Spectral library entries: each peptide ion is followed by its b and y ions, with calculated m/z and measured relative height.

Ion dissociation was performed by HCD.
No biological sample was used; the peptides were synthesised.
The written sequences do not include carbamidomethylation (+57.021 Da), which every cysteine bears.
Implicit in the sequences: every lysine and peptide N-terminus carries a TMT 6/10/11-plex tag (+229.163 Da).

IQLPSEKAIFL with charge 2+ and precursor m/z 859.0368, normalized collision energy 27
279.170	1	y2
343.254	31	b1
471.313	25	b2
567.342	1	y8++
584.397	41	b3
627.895	11	b7++
663.413	26	b8++
719.955	100	b9++
768.482	1	b5
793.490	60	b10++
820.549	6	y5
897.524	4	b6
1133.677	20	y8
1246.761	4	y9
1374.819	7	y10

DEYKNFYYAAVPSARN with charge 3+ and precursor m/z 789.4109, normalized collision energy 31
133.061	2	y1
272.646	4	y5++
289.162	2	y2
345.197	21	b1
360.199	3	y3
447.231	4	y4
474.240	16	b2
497.784	20	b4++
544.284	77	y5
554.806	39	b5++
628.340	74	b6++
637.303	4	b3
643.352	19	y6
709.871	100	b7++
714.389	30	y7
785.426	40	y8
791.403	76	b8++
826.922	62	b9++
862.440	77	b10++
865.465	5	y13++
911.974	41	b11++
946.996	9	y14++
948.490	29	y9
1004.017	2	b13++
1011.518	9	y15++
1039.535	1	b14++
1111.553	11	y10
1258.621	3	y11
1372.664	2	y12

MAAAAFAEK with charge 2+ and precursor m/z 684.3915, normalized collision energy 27
361.211	100	b1
362.216	11	y4++
376.276	87	y1
432.248	74	b2
433.253	9	y6++
503.285	71	b3
504.290	11	y8++
505.318	34	y2
574.322	78	b4
576.355	57	y3
645.359	75	b5
723.424	71	y4
792.428	36	b6
794.461	51	y5
863.465	20	b7
865.498	46	y6
936.535	37	y7
992.507	28	b8
1007.572	49	y8

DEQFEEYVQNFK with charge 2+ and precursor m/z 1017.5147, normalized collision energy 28
345.197	67	b1
376.276	94	y1
474.240	64	b2
523.344	59	y2
602.298	72	b3
637.387	72	y3
749.367	47	b4
765.446	100	y4
864.514	50	y5
878.409	74	b5
1007.452	88	b6
1027.577	66	y6
1156.620	48	y7
1170.515	57	b7
1269.584	67	b8
1285.663	31	y8
1397.642	32	b9
1432.731	31	y9
1511.685	17	b10
1560.790	18	y10
1658.754	19	b11
1689.832	17	y11